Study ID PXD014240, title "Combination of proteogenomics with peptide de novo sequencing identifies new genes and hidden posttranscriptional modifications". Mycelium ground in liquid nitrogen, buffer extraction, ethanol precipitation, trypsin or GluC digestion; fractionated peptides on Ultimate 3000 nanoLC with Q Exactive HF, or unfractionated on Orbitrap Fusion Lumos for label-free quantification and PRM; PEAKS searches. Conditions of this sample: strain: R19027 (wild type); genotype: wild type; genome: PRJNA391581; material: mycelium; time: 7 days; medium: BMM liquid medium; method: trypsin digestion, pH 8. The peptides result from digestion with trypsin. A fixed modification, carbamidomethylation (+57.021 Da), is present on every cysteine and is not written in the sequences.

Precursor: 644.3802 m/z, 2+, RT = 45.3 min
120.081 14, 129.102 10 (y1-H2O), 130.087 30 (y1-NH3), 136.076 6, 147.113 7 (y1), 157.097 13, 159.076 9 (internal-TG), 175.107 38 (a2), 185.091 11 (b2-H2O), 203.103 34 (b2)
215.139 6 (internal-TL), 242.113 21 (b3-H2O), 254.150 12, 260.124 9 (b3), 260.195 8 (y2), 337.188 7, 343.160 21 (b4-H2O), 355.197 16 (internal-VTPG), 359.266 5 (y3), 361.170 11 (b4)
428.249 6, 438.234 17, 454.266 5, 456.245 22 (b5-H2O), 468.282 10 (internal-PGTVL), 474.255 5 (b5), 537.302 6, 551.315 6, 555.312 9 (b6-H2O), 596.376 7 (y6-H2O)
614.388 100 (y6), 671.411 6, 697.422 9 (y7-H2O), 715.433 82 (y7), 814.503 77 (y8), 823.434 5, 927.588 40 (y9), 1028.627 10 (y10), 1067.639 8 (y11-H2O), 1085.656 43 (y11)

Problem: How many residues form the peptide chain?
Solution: Residue count: 13.

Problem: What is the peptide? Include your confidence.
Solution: TTGTLVTPGTVLK
ID confidence: 99%
Also possible: nothing close

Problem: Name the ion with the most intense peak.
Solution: The peak at m/z 614.388 belongs to y6, i.e. the last 6 residues (PGTVLK), charge 1+.

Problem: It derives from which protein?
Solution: Ecp2 effector protein-like domain-containing protein (SMACR_07246, A0A8S8ZT03), residues 272 to 284.

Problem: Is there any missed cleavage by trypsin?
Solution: None.